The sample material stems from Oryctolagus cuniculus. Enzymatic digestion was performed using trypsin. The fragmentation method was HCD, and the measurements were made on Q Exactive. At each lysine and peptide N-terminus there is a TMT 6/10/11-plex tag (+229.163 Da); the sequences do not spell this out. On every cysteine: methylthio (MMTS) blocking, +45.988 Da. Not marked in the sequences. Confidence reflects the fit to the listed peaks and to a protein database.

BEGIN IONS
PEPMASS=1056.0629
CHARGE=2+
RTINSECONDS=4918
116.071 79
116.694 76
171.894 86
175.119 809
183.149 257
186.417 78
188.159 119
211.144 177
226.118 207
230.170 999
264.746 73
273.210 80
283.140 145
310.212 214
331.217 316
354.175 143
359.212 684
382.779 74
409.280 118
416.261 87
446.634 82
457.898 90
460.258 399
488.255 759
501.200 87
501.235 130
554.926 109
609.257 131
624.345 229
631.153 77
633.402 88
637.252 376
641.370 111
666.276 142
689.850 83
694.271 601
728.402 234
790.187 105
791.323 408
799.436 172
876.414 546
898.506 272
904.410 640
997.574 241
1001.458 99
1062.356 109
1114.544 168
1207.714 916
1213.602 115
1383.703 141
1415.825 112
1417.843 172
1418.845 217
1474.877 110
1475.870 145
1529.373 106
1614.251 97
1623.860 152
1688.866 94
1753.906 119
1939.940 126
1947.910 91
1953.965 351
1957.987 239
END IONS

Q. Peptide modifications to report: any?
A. No modification to report.

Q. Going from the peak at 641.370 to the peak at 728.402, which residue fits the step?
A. The distance between the peaks is 87.032, which fits the residue mass of serine (S), 87.032.

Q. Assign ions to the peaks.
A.
175.119: y1 +R
416.261: y4 +GAL
641.370: y6 +PQ
728.402: y7 +S
799.436: y8 +A
898.506: y9 +V
997.574: y10 +V
1207.714: y12 +PI
1417.843: y14 +PL
1474.877: y15 +G
1623.860: y16 +C
359.212: b1 +E
488.255: b2 +E
637.252: b3 +C
694.271: b4 +G
791.323: b5 +P
904.410: b6 +L
1001.458: b7 +P
1114.544: b8 +I
1213.602: b9 +V
1383.703: b11 +VA
624.345: y6-NH3
331.217: a1
460.258: a2
609.257: a3
666.276: a4
876.414: a6
183.149: int(PL-CO)
211.144: int(PL)
226.118: int(PQ)
283.140: int(PQG)
310.212: int(PIV)
354.175: int(PQGA)
409.280: int(PIVV)
230.170: cleaved tag
1418.845: y14 iso1
1475.870: y15 iso1

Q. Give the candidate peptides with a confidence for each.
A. EECGPLPIVVASPQGALR (0.99)